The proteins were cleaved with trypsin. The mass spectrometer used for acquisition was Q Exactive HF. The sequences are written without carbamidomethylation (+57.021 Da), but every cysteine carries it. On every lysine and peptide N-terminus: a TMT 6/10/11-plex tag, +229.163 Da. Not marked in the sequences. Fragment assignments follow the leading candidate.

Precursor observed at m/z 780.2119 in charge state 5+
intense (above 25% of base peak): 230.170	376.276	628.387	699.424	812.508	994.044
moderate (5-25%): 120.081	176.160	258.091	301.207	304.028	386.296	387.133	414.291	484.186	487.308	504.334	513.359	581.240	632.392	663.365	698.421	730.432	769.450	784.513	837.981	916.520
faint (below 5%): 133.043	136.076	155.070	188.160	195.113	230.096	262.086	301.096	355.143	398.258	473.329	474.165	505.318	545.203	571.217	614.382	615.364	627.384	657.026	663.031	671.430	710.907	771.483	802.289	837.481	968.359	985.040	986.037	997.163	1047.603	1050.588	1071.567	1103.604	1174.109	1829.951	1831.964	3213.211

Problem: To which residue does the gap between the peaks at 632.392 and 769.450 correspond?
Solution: The step is 137.058; histidine (H) has residue mass 137.059 and matches it.

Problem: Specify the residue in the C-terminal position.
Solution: K = lysine.

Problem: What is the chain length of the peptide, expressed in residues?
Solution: 28 residues.

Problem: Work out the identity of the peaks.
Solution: 376.276 y1 +K, 504.334 y2 +Q, 632.392 y3 +Q, 769.450 y4 +H, 916.520 y5 +F, 730.432 y7++ +KW, 837.481 y9++ +VD, 994.044 y12++ +PTD, 663.031 y12+++, 1050.588 y13++ +L, 1174.109 y15++ +CS, 301.207 b1 +A, 414.291 b2 +I, 513.359 b3 +V, 628.387 b4 +D, 699.424 b5 +A, 812.508 b6 +L, 487.308 y2-NH3, 614.382 y3-H2O, 615.364 y3-NH3, 985.040 y12-H2O++, 386.296 a2, 671.430 a5, 784.513 a6, 195.113 int. PP, 230.096 int. PC-CO, 258.091 int. PC, 355.143 int. PPC, 387.133 int. PCE, 474.165 int. PCES, 484.186 int. PPCE, 545.203 int. PCESA, 571.217 int. PPCES, 581.240 int. PPPCE, 120.081 imm F, 133.043 imm C(cam), 230.170 cleaved tag

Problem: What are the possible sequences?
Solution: AIVDALPPPCESACSLPTDVDKWFHQQK [confident]

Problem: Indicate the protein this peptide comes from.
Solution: Inorganic pyrophosphatase (Ppa1, Q9D819), residues 261 to 288.